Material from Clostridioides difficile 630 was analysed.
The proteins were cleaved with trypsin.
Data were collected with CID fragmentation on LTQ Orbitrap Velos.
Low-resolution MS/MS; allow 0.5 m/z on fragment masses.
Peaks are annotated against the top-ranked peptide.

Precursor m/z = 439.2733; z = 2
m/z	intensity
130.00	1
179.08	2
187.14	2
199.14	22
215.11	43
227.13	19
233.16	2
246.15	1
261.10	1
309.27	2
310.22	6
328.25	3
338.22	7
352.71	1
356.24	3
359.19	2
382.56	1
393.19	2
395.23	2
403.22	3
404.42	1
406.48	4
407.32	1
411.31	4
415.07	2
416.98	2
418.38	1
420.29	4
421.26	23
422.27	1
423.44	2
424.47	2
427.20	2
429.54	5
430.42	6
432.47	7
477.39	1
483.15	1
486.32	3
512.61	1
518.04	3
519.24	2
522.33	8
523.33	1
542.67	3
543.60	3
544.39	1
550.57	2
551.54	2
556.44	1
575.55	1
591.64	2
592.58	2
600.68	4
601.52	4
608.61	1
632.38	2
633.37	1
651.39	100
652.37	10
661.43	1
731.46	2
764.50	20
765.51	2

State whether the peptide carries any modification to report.
No, nothing to report.

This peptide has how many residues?
It has 7 residues.

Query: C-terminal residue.
That is lysine (K).

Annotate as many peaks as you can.
y4 at 522.33 | y5 +E at 651.39 | y6 +L at 764.50 | b2 +IL at 227.13 | b3 +E at 356.24 | b3-H2O at 338.22 | a2 at 199.14 | a3 at 328.25 | p-H2O 2+ at 430.42 | y4 iso1 at 523.33 | y5 iso1 at 652.37 | y6 iso1 at 765.51

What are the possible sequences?
ILEYIVK (confidence 0.99)

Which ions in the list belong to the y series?
y4, y5 and y6.

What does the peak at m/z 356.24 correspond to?
m/z 356.24 is labelled b3, which refers to the first 3 residues (ILE), charge 1+.